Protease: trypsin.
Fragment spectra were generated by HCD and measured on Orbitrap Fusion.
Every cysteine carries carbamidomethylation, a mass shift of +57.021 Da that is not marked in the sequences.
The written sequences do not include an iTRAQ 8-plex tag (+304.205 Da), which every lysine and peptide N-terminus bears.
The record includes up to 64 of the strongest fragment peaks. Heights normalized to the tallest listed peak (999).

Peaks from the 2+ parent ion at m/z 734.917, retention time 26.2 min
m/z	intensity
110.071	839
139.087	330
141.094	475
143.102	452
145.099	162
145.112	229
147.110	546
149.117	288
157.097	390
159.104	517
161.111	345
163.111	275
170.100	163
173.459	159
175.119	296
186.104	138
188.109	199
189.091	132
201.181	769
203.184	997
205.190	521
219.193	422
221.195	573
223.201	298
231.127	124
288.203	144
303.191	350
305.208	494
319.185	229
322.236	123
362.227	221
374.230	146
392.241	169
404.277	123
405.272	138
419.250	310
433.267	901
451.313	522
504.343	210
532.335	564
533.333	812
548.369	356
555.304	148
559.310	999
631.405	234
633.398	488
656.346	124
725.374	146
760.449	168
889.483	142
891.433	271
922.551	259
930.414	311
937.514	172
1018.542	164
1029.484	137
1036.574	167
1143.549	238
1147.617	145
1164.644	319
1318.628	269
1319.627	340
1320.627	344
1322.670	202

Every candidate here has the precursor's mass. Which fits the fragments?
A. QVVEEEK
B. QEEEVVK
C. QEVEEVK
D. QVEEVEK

A, QVVEEEK. Matches among the b and y ions: 9 for A, 4 for B, 4 for C and 7 for D.

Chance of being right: 0.90
Peaks accounted for: [(433.267, "b1"), (532.335, "b2"), (451.313, "y1"), (305.208, "cleaved tag"), (631.405, "b3"), (504.343, "a2"), (937.514, "y5"), (760.449, "b4"), (1036.574, "y6"), (1018.542, "b6"), (889.483, "b5"), (405.272, "a1")]